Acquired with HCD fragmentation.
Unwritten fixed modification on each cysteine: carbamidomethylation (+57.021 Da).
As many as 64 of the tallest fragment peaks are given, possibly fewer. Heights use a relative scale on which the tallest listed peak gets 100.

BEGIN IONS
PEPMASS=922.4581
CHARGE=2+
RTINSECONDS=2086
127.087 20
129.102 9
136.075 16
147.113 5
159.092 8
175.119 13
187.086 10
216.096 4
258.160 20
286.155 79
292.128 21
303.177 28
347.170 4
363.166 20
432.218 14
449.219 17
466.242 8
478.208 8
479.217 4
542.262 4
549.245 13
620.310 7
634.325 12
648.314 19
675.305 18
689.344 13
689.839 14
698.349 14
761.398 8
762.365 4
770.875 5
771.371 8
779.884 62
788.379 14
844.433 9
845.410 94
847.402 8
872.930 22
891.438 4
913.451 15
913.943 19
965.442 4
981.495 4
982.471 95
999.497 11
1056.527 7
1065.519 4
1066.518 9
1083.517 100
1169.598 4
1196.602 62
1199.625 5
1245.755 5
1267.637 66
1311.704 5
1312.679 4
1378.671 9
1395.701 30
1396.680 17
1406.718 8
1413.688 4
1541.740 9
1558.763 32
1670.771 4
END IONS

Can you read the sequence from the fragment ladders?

Precursor at m/z 922.4581 and 2+, hence neutral mass 1842.902 Da.

The y-ion series, read from the C-terminus, with a start of 19.018 (water plus a proton):
y1 175.119: +156.101 = R
y2 303.177: +128.058 = Q
y3 432.218: +129.041 = E
y5 675.305: +243.087 = a gap consistent with D + Q, or E + N, or G + W
y7 845.410: +170.105 = a gap consistent with A + V, or G + L/I
y8 982.471: +137.061 = H
y9 1083.517: +101.046 = T
y10 1196.602: +113.085 = L/I
y11 1267.637: +71.035 = A
y12 1395.701: +128.064 = Q
y13 1558.763: +163.062 = Y
MH+ - last y ion: 285.15 = a gap consistent with E + R, or V + W

With a proton (1.007) as the starting point, the b ladder from the N-terminus reads:
b2 286.155: +285.148 = a gap consistent with E + R, or V + W
b3 449.219: +163.064 = Y
b5 648.314: +199.095 = a gap consistent with A + Q
b6 761.398: +113.084 = L/I
b8 999.497: +238.099 = a gap consistent with H + T
b9 1056.527: +57.030 = G
b(n) 1541.740: +485.213 = residues left unassigned
Remainder from the last b ion to MH+ minus water: 284.16 = a gap consistent with Q + R

Across the two ladders, b 1056.527 to the complement of y 675.305: 113.08 = L/I

Reading, N- to C-terminus: <gap 285.148>YQALTHGL<gap 243.087>EQR (unresolved stretches are given as masses). Each L may be isoleucine.

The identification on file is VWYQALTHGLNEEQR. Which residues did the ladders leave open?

285.148 Da is VW, whose residues add up to 285.148.
243.087 Da is NE, whose residues add up to 243.086.
Peptide mass: 1842.901 Da (calculated).

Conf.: 99%
What each peak is:
| m/z | ion |
|---|---|
| 1083.517 | y_9 |
| 982.471 | y_8 |
| 845.410 | y_7 |
| 286.155 | b_2 |
| 1267.637 | y_11 |
| 1196.602 | y_10 |
| 779.884 | y_13++ |
| 1558.763 | y_13 |
| 1395.701 | y_12 |
| 303.177 | y_2 |
| 872.930 | y_14++ |
| 292.128 | internal YQ |
| 363.166 | internal YQA |
| 258.160 | a_2 |
| 913.943 | precursor-NH3++ |
| 648.314 | b_5 |
| 675.305 | y_5 |
| 449.219 | b_3 |
| 136.075 | Imm-Y |
| 913.451 | precursor-H2O++ |
| 698.349 | y_12++ |
| 432.218 | y_3 |
| 689.839 | y_12-NH3++ |
| 175.119 | y_1 |
| 689.344 | y_12-H2O++ |
| 549.245 | internal WYQA |
| 634.325 | y_11++ |
| 999.497 | b_8 |
| 844.433 | b_7-H2O |
| 1378.671 | y_12-NH3 |
| 1541.740 | b_13 |
| 159.092 | Imm-W |
| 478.208 | internal WYQ |
| 771.371 | b_13++ |
| 761.398 | b_6 |
| 1056.527 | b_9 |
| 770.875 | y_13-H2O++ |
| 965.442 | y_8-NH3 |
| 542.262 | y_9++ |
| 981.495 | b_8-H2O |
| 762.365 | b_13-H2O++ |